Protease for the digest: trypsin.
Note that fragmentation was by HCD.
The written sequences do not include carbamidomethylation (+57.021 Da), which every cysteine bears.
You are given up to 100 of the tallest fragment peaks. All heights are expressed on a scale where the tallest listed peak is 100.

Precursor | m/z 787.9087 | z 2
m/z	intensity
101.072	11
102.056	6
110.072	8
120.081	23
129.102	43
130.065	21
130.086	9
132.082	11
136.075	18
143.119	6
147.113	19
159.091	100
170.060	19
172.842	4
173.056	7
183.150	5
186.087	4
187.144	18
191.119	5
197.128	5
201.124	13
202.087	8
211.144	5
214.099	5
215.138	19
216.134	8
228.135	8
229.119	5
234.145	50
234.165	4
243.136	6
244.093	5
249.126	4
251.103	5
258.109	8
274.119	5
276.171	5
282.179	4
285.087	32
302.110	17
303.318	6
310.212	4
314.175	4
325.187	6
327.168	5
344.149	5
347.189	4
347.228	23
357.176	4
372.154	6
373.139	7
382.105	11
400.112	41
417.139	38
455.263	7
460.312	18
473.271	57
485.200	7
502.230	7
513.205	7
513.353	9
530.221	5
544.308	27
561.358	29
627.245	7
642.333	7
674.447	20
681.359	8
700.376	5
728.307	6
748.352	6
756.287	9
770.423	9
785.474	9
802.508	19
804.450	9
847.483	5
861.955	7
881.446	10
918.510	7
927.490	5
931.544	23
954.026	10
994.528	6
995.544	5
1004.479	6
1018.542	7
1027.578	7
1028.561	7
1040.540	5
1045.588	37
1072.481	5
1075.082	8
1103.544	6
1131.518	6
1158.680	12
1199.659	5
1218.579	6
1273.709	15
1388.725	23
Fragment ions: 101.072 (imm Q), 102.056 (imm E), 129.102 (y1-H2O), 130.086 (y1-NH3), 147.113 (y1), 159.091 (imm W), 187.144 (internal LT-CO), 197.128 (internal LT-H2O), 201.124 (internal LS), 215.138 (internal LT), 216.134 (y2-H2O), 228.135 (internal LN), 229.119 (internal DL), 234.145 (y2), 244.093 (internal NE), 258.109 (internal EQ), 274.119 (a2), 302.110 (b2), 347.228 (y3), 357.176 (internal LNE), 372.154 (internal NEQ), 417.139 (b3), 460.312 (y4), 502.230 (a4), 530.221 (b4), 561.358 (y5), 627.245 (b5-NH3), 674.447 (y6), 756.287 (b6-NH3), 785.474 (y7-NH3), 802.508 (y7), 931.544 (y8), 1027.578 (y9-H2O), 1028.561 (y9-NH3), 1045.588 (y9), 1158.680 (y10), 1273.709 (y11), 1388.725 (y12)
Proposed peptides: {"WDDLNEQLTLLSK": "99%"}
Elemental formula: C70H111N17O24
Calculated mass: 1573.7988 Da
Precursor mass error: +2.6 ppm
Matched intensity: 54%
Bonds covered: 12 of 12
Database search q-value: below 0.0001
Residues the ladder does not order: none